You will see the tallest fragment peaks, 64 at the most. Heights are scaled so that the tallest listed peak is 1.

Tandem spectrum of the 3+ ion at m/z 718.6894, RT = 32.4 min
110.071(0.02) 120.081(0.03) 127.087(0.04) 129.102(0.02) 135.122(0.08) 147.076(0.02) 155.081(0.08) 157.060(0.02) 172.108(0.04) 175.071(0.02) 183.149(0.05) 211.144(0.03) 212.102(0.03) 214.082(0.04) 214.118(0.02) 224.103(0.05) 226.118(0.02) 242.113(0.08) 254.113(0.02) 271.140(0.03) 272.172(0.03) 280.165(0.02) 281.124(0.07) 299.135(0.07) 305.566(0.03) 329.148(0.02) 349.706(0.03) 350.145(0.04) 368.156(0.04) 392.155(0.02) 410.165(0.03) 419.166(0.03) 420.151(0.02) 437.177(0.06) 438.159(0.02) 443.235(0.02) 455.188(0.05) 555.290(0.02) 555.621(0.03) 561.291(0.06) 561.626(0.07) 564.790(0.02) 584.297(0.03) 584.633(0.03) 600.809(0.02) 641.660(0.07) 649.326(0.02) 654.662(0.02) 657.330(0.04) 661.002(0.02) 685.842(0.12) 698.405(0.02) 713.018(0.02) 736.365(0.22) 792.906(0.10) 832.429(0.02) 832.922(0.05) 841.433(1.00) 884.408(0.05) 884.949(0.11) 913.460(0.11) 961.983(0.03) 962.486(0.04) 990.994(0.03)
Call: SSGPGSPLTGNAATEEVRGNPR (99%)
Modified residues: none | Monoisotopic mass: 2153.0461 Da | Backbone bonds with an ion: 13 of 21 | Protein match: Collagen alpha-1(XII) chain (Col12a1, Q60847) | Location: 797-818 | Neutral mass: 2153.046 Da | Peptide ends: one end was not made by the enzyme | Stretches of unproven order: N11-A12, A13-E16, V17-R18, G19-N20, P21-R22
Ion assignments: 127.087 is int. GP-CO, 147.076 is a2, 155.081 is int. GP, 157.060 is b2-H2O, 175.071 is b2, 183.149 is int. PL-CO, 211.144 is int. PL, 212.102 is int. NP, 214.082 is b3-H2O, 224.103 is int. SGP-H2O, 242.113 is int. SGP, 272.172 is y2, 299.135 is int. SGPG, 329.148 is b4, 349.706 is y6²⁺, 368.156 is b5-H2O, 443.235 is y4, 455.188 is b6-H2O, 564.790 is y10²⁺, 641.660 is y19³⁺, 657.330 is y12²⁺, 685.842 is y13²⁺, 698.405 is y6, 713.018 is precursor-NH3³⁺, 736.365 is y14²⁺, 792.906 is y15²⁺, 832.429 is y16-H2O²⁺, 832.922 is y16-NH3²⁺, 841.433 is y16²⁺, 884.949 is y17²⁺, 913.460 is y18²⁺, 961.983 is y19²⁺, 962.486 is y19²⁺ M+1

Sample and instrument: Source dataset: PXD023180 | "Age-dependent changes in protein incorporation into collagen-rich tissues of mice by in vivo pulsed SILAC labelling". The sample was prepared from Mus musculus. The sample: treatment: pulsed SILAC heavy lysine diet. Digestion enzyme: trypsin. Frag. method: HCD.